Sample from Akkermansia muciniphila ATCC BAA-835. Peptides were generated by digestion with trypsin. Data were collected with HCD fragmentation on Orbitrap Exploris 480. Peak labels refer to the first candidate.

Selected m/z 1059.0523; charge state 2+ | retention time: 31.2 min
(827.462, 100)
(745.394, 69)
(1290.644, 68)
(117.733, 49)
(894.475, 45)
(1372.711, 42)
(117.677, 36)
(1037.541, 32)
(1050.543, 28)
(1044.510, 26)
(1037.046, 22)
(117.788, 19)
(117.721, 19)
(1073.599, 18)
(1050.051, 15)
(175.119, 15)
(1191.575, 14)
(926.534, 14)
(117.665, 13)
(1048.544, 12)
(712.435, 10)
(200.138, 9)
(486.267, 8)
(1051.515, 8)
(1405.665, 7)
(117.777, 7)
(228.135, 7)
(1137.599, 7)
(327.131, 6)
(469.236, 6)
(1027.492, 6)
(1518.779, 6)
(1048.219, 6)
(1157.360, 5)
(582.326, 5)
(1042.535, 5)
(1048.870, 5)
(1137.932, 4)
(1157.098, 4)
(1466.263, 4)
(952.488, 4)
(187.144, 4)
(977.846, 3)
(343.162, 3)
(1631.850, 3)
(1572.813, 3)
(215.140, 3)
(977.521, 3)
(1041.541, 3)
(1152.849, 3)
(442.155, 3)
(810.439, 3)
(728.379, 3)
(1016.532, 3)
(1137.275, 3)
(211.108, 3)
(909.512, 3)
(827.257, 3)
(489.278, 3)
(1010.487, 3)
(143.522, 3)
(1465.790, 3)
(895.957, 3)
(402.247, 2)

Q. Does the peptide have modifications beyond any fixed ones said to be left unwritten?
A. No, there is none to report.

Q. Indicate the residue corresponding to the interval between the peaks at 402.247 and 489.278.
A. With a residue mass of 87.032, serine (S) matches the gap of 87.031.

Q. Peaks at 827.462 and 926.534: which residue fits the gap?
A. Difference 99.072, in line with valine (V) (residue mass 99.068).

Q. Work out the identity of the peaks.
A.
- y1 +R, 175.12
- y3 +QV, 402.25
- y4 +S, 489.28
- y6 +QQ, 745.39
- y9 +PSD, 1044.51
- y10 +F, 1191.58
- y11 +V, 1290.64
- y12 +D, 1405.67
- y14 +II, 1631.85
- y15^2 +R, 894.48
- b2 +TI, 215.14
- b4 +DR, 486.27
- b6 +II, 712.44
- b7 +D, 827.46
- b8 +V, 926.53
- b9 +F, 1073.60
- b12 +PSD, 1372.71
- b4-17, 469.24
- b5-17, 582.33
- b7-17, 810.44
- b8-17, 909.51
- a2, 187.14
- parent-18^2, 1050.05
- parent-17^2, 1050.54
- int(QV-28), 200.14
- int(QV), 228.14

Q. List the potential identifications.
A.
1. TIDRIIDVFPSDQQSQVR 99%

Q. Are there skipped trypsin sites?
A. The chain stayed uncut after R4, which makes 1.

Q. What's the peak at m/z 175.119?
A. The annotation at m/z 175.119 is y1, which stands for the last residue (R), charge 1+.

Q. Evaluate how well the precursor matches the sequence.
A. The calculated m/z comes out at 1059.0529, for an error of -0.6 ppm.

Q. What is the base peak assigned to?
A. Assignment for m/z 827.462: b7, i.e. the first 7 residues (TIDRIID), charge 1+.